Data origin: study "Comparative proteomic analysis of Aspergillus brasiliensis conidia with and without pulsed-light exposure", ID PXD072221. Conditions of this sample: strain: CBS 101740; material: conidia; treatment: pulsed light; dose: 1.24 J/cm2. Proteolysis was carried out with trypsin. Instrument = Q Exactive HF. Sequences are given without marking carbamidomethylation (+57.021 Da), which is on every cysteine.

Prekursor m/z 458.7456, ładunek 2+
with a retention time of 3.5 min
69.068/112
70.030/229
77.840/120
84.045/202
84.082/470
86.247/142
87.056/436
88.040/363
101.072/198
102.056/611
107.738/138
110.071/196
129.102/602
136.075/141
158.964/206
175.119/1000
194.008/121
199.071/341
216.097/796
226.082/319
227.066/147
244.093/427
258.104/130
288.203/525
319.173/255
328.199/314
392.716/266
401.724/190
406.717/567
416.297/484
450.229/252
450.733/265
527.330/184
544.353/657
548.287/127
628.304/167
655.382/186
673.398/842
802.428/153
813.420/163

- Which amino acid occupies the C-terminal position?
  Arginine, i.e. R.

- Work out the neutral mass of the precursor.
  Applying (m/z − 1.00728) × 2 yields 915.477 Da.

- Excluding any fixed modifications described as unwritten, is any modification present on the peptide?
  No modification to report.

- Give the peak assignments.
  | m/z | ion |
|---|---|
| 175.119 | y1 +R |
| 288.203 | y2 +L |
| 416.297 | y3 +K |
| 544.353 | y4 +Q |
| 673.398 | y5 +E |
| 401.724 | y6++ +E |
| 244.093 | b2 +NE |
| 527.330 | y4-NH3 |
| 655.382 | y5-H2O |
| 328.199 | y5-H2O++ |
| 392.716 | y6-H2O++ |
| 226.082 | b2-H2O |
| 227.066 | b2-NH3 |
| 87.056 | a1 |
| 216.097 | a2 |
| 450.229 | p-NH3++ |
| 84.045 | immonium E-H2O |
| 84.082 | immonium K-NH3 |
| 101.072 | immonium Q |
| 102.056 | immonium E |
| 450.733 | p-NH3++ M+1 |

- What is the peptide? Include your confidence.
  {"NEEQKLR": "99%"}

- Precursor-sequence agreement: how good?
  Expected m/z 458.7460; deviation -0.8 ppm.

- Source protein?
  Jacalin-type lectin domain-containing protein (ASPBRDRAFT_59581, A0A1L9U538), residues 24 to 30.